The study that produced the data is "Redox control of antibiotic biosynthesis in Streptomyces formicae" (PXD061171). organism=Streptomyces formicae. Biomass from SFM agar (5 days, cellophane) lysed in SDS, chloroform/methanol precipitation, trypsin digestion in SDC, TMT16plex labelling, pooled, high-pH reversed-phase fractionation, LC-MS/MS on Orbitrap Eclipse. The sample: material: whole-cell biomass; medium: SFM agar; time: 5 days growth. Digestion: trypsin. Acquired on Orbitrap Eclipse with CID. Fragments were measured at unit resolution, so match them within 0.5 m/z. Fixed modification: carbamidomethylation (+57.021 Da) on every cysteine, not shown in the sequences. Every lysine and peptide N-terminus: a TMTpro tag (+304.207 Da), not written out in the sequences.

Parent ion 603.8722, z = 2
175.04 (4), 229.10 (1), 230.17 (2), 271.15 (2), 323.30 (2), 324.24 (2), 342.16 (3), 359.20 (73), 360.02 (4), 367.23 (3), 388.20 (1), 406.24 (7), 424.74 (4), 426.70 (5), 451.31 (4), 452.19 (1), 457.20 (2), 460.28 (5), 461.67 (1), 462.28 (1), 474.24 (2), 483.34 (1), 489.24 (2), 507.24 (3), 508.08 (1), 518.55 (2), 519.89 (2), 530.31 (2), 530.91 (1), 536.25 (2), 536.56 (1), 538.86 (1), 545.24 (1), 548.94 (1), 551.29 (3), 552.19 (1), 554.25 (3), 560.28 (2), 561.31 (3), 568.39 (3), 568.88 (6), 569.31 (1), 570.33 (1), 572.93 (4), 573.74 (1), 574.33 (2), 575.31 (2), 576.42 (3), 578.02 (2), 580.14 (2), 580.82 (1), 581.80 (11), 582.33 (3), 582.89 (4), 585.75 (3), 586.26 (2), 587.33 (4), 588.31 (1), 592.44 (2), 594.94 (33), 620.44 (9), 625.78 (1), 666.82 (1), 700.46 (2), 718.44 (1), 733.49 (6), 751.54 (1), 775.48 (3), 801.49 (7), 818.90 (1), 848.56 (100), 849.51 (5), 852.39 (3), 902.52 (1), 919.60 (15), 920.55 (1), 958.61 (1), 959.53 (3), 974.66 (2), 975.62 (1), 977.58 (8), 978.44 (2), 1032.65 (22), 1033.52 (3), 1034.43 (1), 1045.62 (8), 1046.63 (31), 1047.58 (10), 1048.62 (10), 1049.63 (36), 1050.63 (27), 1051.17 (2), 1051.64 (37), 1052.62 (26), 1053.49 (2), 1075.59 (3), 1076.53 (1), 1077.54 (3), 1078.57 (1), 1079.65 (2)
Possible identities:
- TTLLDALR (99%)
PTMs: only the fixed ones | Elemental formula: C47[13C]7H96N12[15N]2O16 | Explained intensity: 48% | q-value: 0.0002 | Species: Streptomyces formicae | Residues whose order the peaks leave open: none
Fragment ions: 175.04 -> y1 | 359.20 -> y3 | 474.24 -> y4 | 587.33 -> y5 | 700.46 -> y6 | 801.49 -> y7 | 406.24 -> b1 | 507.24 -> b2 | 620.44 -> b3 | 733.49 -> b4 | 848.56 -> b5 | 919.60 -> b6 | 1032.65 -> b7 | 271.15 -> y2-17 | 457.20 -> y4-17 | 489.24 -> b2-18 | 592.44 -> a3 | 594.94 -> precursor-18^2+ | 360.02 -> y3 13C | 508.08 -> b2 13C | 588.31 -> y5 13C | 849.51 -> b5 13C | 920.55 -> b6 13C | 1033.52 -> b7 13C